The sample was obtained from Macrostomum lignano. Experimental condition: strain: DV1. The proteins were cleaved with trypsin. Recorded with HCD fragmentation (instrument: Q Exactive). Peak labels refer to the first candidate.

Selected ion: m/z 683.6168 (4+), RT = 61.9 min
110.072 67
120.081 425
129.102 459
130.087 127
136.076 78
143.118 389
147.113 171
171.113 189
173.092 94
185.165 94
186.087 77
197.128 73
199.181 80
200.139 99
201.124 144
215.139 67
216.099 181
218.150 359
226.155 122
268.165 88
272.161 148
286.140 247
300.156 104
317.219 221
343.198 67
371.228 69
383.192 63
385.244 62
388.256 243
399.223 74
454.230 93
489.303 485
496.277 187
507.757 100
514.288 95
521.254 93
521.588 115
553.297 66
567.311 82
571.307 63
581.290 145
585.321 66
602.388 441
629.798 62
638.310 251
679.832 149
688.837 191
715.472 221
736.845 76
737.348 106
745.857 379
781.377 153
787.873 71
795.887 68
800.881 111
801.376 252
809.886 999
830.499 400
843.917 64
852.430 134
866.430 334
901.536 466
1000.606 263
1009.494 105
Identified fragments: 147.113 y1, 218.150 y2, 317.219 y3, 388.256 y4, 489.303 y5, 602.388 y6, 715.472 y7, 830.499 y8, 901.536 y9, 1000.606 y10, 226.155 b2, 507.757 b9(2+), 581.290 b10(2+), 638.310 b11(2+), 688.837 b12(2+), 745.857 b13(2+), 781.377 b14(2+), 521.254 b14(3+), 809.886 b15(2+), 866.430 b16(2+), 129.102 y1-H2O, 130.087 y1-NH3, 200.139 y2-H2O, 201.124 y2-NH3, 371.228 y4-NH3, 629.798 b11-NH3(2+), 679.832 b12-H2O(2+), 736.845 b13-H2O(2+), 737.348 b13-NH3(2+), 800.881 b15-H2O(2+), 801.376 b15-NH3(2+), 143.118 internal GI-CO, 171.113 internal GI, 173.092 internal TA, 186.087 internal NA, 197.128 internal IT-H2O, 215.139 internal IT, 216.099 internal NT, 272.161 internal TAV, 286.140 internal VAD, 300.156 internal ADL, 343.198 internal TAVA, 385.244 internal ITAV, 399.223 internal IVAD, 120.081 immonium F, 521.588 b14(3+)+i
Putative peptide: KPGMTRDDLFNTNAGIVADLITAVAK
Assignment confidence: very strong, 99%
Runners-up: none close
Mods: none; Precursor mass error: +0.2 ppm; Bond coverage: 18 of 25; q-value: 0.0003; Residues the ladder does not order: K1-P2, G3-L9